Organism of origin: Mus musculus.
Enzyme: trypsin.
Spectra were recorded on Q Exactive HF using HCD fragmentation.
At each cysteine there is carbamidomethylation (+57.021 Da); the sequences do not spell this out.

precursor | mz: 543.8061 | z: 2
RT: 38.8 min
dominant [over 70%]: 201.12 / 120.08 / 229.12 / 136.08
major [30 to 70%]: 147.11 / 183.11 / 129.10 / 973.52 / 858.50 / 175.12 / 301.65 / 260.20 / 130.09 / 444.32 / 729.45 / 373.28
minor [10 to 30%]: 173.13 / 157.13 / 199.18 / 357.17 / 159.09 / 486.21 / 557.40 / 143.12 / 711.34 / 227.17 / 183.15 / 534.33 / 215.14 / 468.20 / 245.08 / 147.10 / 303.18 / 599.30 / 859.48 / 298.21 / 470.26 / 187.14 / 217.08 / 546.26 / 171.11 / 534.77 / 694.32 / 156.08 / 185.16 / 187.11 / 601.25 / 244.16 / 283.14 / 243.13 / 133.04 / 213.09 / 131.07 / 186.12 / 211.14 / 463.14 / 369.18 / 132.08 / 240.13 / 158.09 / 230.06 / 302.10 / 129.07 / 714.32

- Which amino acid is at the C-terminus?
  K, lysine.

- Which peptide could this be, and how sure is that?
  LDEGDIALLK
Reliability: very strong

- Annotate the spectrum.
  129.10: y1-H2O, 130.09: y1-NH3, 147.11: y1, 201.12: a2, 229.12: b2, 260.20: y2, 298.21: int(IAL), 302.10: int(DEG), 357.17: int(GDIA), 373.28: y3, 444.32: y4, 557.40: y5, 714.32: b7, 729.45: y7, 858.50: y8, 973.52: y9

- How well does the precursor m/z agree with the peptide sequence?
  Expected m/z 543.8057; deviation +0.7 ppm.

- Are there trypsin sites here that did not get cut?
  It has none.